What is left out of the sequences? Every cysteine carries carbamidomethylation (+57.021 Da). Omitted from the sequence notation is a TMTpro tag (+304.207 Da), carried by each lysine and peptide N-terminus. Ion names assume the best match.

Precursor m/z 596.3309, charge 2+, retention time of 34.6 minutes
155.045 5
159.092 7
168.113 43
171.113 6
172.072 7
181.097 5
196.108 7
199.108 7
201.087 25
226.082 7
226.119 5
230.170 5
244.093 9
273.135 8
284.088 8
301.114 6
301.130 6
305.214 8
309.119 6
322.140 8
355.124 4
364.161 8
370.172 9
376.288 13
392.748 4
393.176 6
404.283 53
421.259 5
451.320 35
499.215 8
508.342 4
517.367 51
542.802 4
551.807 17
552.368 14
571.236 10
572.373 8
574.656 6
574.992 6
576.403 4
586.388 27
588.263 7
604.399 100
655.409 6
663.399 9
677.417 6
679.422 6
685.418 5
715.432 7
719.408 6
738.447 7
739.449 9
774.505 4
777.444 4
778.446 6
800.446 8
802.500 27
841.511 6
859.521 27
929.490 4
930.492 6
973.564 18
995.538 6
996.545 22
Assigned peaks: 588.263 (y6) | 404.283 (b1 +V) | 517.367 (b2 +I) | 604.399 (b3 +S) | 802.500 (b5 +PT) | 859.521 (b6 +G) | 973.564 (b7 +N) | 201.087 (y2-H2O) | 571.236 (y6-NH3) | 586.388 (b3-H2O) | 841.511 (b6-H2O) | 376.288 (a1) | 576.403 (a3) | 774.505 (a5) | 171.113 (PT-CO internal) | 172.072 (GN internal) | 181.097 (PT-H2O internal) | 199.108 (PT internal) | 226.082 (NE-H2O internal) | 244.093 (NE internal) | 301.114 (GNE internal) | 370.172 (PTGN internal) | 499.215 (PTGNE internal) | 305.214 (whole tag)
Sequences that fit:
1) VISPTGNEA: near certain
PTMs: only the fixed ones | Molecular formula: C45[13C]7H87N11[15N]2O18 | Calculated mass: 1190.6468 Da | Precursor error: +0.4 ppm | Explained intensity: 56% | Cleavages seen: 6 of 8 | Observed mass: 1190.647 Da | Order not shown by the fragments: P4-T5, E8-A9

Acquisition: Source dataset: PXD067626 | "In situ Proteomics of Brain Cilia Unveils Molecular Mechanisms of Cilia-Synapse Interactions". The sample material stems from Mus musculus. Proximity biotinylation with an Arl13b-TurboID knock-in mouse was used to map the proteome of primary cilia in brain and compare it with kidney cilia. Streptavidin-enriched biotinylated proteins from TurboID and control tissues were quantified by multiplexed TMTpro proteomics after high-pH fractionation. Experimental condition: extract: streptavidin-enriched biotinylated proteins; fraction: fraction 4. Digested with trypsin. MS2 fragmentation method: HCD.